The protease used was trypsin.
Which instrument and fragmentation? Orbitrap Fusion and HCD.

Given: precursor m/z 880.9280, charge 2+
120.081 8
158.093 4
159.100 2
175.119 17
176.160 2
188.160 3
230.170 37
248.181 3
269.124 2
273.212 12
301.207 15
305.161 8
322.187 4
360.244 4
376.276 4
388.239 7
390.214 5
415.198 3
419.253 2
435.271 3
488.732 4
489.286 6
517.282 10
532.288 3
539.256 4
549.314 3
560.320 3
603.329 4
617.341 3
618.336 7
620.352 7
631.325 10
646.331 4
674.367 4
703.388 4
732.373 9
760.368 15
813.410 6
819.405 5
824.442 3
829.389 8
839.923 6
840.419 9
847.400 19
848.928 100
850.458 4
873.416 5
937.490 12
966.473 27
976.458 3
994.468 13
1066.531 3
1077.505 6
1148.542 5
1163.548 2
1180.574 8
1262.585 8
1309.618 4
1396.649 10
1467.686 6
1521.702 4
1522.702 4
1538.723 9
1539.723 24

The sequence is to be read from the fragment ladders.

The precursor ion (m/z 880.9280, charge 2+) has a neutral mass of 1759.841 Da.

y-ion ladder, read starting at the C-terminus, from H2O plus a proton (19.018):
y1 175.119: +156.101 = R
y2 322.187: +147.068 = F
y3 435.271: +113.084 = L/I
y4 549.314: +114.043 = N
y5 620.352: +71.038 = A
From the final y ion to the full peptide (MH+): 1140.50 = an unresolved gap

b-ion series, N-terminus onward, starting at 1.007 (a proton):
b1 301.207: +300.200 = A with the terminal +229.16
b2 388.239: +87.032 = S
b3 517.282: +129.043 = E
b4 631.325: +114.043 = N
b5 760.368: +129.043 = E
b6 847.400: +87.032 = S
b7 994.468: +147.068 = F

From b 994.468, y 620.352 and the neutral mass: 147.04 = M(+15.99)

(+229.16)-ASENESFM(+15.99)ANIFR is the matched peptide, and its calculated mass is 1759.840 Da. The mass differences alone cannot distinguish L from I.

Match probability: 99%
Fragment annotation:
ion	m/z
y1+	175.119
y2+	322.187
y3+	435.271
y4+	549.314
y5+	620.352
b1+	301.207
b2+	388.239
b3+	517.282
b4+	631.325
b5+	760.368
b6+	847.400
b7+	994.468
y1-NH3+	158.093
y2-NH3+	305.161
y4-NH3+	532.288
y5-NH3+	603.329
y6-CH4SO+	703.388
y7-CH4SO+	850.458
y8-CH4SO+	937.490
y9-CH4SO+	1066.531
y10-CH4SO+	1180.574
y11-CH4SO+	1309.618
y12-CH4SO+	1396.649
b6-H2O+	829.389
b7-H2O+	976.458
b8-CH4SO+	1077.505
b9-CH4SO+	1148.542
b10-CH4SO+	1262.585
a1+	273.212
a2+	360.244
a3+	489.286
a5+	732.373
a6+	819.405
a7+	966.473
parent-CH4SO++	848.928
imm F	120.081
tag ion	230.170